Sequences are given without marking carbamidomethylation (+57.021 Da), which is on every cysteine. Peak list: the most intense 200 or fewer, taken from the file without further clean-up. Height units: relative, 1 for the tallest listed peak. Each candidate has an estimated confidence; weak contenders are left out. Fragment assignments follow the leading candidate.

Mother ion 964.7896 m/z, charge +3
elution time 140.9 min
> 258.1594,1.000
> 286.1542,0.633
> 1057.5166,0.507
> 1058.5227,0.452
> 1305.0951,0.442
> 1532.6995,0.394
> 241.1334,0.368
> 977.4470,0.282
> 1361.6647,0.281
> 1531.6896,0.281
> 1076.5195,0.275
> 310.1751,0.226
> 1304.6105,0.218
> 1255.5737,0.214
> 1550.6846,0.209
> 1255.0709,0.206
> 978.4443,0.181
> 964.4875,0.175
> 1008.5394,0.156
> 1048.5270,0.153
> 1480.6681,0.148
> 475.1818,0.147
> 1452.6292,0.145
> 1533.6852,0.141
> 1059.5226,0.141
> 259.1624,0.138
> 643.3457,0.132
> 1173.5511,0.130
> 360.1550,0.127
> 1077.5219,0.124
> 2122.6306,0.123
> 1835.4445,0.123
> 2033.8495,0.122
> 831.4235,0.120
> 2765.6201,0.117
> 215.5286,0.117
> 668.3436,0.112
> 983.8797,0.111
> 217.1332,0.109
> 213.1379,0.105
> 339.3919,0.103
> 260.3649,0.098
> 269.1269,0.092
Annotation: 310.18 [y2 +YK]; 643.35 [y5 +YGL]; 831.42 [y7 +ST]; 1057.52 [y9 +PE]; 1531.69 [y13]; 286.15 [b2 +WV]; 1361.66 [b11]; 258.16 [a2]; 360.16 [internal-PFD]; 475.18 [internal-PFDD]; 259.16 [a2+i]; 1058.52 [y9+i]; 1059.52 [y9+2i]; 1532.70 [y13+i]
Putative peptide: WVVGFCDERLVPFDDPESTYGLYK
Estimated confidence: 90%
Error: -0.2 ppm; Backbone bonds with an ion: 6 of 23; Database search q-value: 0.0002; Taxon: Sparus aurata; Observed mass: 2891.347 Da

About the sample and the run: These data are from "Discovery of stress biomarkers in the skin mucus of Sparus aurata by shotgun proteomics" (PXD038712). Species: Sparus aurata. Sample details: material: skin mucus; treatment: hypoxia. Enzymatic digestion was performed using trypsin. The mass spectrometer was Q Exactive.